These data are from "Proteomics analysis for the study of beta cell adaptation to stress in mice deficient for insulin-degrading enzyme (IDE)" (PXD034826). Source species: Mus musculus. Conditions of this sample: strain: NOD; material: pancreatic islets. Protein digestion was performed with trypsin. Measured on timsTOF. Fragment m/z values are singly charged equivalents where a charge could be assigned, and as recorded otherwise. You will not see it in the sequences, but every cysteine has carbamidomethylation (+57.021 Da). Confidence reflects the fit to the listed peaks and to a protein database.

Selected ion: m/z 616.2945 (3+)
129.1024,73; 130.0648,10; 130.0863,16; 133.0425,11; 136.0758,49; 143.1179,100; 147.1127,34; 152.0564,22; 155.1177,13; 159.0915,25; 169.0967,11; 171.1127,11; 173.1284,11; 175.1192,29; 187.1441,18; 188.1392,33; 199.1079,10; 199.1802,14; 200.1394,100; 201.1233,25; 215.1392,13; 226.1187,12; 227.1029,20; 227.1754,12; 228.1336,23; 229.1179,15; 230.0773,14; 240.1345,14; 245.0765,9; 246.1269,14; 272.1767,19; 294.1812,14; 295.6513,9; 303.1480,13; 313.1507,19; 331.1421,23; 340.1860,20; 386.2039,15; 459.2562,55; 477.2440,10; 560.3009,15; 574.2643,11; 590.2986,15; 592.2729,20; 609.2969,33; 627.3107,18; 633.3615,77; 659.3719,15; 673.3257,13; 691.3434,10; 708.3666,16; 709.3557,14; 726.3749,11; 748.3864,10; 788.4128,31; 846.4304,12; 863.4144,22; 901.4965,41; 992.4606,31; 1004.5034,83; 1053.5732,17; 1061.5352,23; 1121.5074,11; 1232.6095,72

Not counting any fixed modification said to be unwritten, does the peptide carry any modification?
No, none to report.

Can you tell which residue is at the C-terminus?
The residue is lysine (K).

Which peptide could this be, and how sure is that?
EGKPTNVEEDDPELFK [99%]

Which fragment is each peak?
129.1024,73 [y1-H2O]; 130.0648,10 [?]; 130.0863,16 [y1-NH3]; 133.0425,11 [?]; 136.0758,49 [?]; 143.1179,100 [?]; 147.1127,34 [y1]; 152.0564,22 [?]; 155.1177,13 [?]; 159.0915,25 [?]; 169.0967,11 [?]; 171.1127,11 [?]; 173.1284,11 [?]; 175.1192,29 [?]; 187.1441,18 [?]; 188.1392,33 [?]; 199.1079,10 [?]; 199.1802,14 [?]; 200.1394,100 [?]; 201.1233,25 [?]; 215.1392,13 [?]; 226.1187,12 [?]; 227.1029,20 [?]; 227.1754,12 [?]; 228.1336,23 [?]; 229.1179,15 [?]; 230.0773,14 [?]; 240.1345,14 [?]; 245.0765,9 [?]; 246.1269,14 [?]; 272.1767,19 [?]; 294.1812,14 [y2]; 295.6513,9 [?]; 303.1480,13 [?]; 313.1507,19 [?]; 331.1421,23 [?]; 340.1860,20 [?]; 386.2039,15 [?]; 459.2562,55 [?]; 477.2440,10 [?]; 560.3009,15 [?]; 574.2643,11 [?]; 590.2986,15 [?]; 592.2729,20 [?]; 609.2969,33 [b6-H2O]; 627.3107,18 [b6]; 633.3615,77 [y5]; 659.3719,15 [?]; 673.3257,13 [?]; 691.3434,10 [?]; 708.3666,16 [b7-H2O]; 709.3557,14 [b7-NH3]; 726.3749,11 [b7]; 748.3864,10 [y6]; 788.4128,31 [?]; 846.4304,12 [?]; 863.4144,22 [y7]; 901.4965,41 [?]; 992.4606,31 [y8]; 1004.5034,83 [?]; 1053.5732,17 [?]; 1061.5352,23 [?]; 1121.5074,11 [y9]; 1232.6095,72 [?]

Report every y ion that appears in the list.
y1, y2, y5, y6, y7, y8 and y9.

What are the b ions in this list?
b6 and b7.